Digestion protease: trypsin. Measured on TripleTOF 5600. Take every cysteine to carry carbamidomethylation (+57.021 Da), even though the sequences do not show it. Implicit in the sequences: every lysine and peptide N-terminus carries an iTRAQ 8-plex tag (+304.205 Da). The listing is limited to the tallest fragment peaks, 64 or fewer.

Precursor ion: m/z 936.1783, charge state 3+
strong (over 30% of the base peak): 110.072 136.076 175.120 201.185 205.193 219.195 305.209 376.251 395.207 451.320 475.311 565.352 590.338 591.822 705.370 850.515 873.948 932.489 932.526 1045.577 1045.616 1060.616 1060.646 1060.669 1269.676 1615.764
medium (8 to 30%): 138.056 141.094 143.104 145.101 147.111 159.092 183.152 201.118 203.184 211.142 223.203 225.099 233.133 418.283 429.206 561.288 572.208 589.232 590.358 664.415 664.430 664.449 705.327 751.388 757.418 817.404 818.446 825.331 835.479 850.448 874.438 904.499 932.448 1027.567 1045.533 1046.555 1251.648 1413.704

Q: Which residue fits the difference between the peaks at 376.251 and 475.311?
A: The difference is 99.060, which corresponds to valine (V), residue mass 99.068.

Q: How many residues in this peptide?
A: Its length is 19 residues.

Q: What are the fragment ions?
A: 110.072 is imm. H, 136.076 is imm. Y, 159.092 is imm. W, 211.142 is int LP, 225.099 is int HS, 305.209 is cleaved tag, 376.251 is b1+, 451.320 is y1+, 475.311 is b2+, 565.352 is y2+, 590.338 is b3+, 591.822 is b8++, 664.430 is y3+, 705.370 is b4+, 751.388 is b11-H2O++, 817.404 is b12++, 818.446 is b5+, 850.515 is y4+, 873.948 is b13++, 904.499 is a6+, 932.489 is b6+, 1027.567 is b7-H2O+, 1045.577 is b7+, 1060.646 is y6+, 1251.648 is b9-H2O+, 1269.676 is b9+

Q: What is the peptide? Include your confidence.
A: AVDDLNLHSYSNLPIWVNK (prob. 0.99)

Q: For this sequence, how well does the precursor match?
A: By calculation the m/z is 936.1831, which means an error of -5.1 ppm.

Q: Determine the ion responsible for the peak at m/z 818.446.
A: The annotation at m/z 818.446 is b5+, which stands for the first 5 residues (AVDDL), charge 1+.

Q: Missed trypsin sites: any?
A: Zero missed sites.

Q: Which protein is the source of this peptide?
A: AAA+ ATPase domain-containing protein (DYNC1H1, A0ABI7XU61), residues 884 to 902.